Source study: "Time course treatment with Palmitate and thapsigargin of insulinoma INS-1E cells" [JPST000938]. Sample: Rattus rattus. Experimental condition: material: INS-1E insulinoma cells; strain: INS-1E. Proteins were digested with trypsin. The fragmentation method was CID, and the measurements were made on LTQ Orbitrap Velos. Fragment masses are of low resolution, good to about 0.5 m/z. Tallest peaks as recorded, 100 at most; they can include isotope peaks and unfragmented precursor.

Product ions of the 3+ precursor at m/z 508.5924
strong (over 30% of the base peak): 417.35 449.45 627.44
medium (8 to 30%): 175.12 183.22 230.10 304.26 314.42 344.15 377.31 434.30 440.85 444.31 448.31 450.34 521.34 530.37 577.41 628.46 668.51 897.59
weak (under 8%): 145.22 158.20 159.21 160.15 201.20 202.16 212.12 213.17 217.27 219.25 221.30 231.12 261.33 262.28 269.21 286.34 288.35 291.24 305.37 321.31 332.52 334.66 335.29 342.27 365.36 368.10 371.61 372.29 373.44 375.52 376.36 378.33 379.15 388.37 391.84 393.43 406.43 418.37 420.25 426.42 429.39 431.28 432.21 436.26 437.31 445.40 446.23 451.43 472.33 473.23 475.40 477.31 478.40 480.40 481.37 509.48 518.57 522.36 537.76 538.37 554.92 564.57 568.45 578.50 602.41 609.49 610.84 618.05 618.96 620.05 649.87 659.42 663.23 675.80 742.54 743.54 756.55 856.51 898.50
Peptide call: (+304.21)-EAM(+31.99)NDPLLER
Chance of being right: 85%
Calculated mass: 1522.7604 Da; Mass error: -3.3 ppm; Cleavages seen: 8 of 9; Neutral mass: 1522.755 Da
Assigned peaks: y1-NH3 158.20 | y1 175.12 | y2 304.26 | y5 2+ 314.42 | y3 417.35 | y3 M+1 418.37 | b1 434.30 | b5 2+ 449.45 | y4 530.37 | y5 627.44 | y5 M+1 628.46 | b3 668.51 | y6 742.54 | y6 M+1 743.54 | y7 856.51 | b5 897.59 | b5 M+1 898.50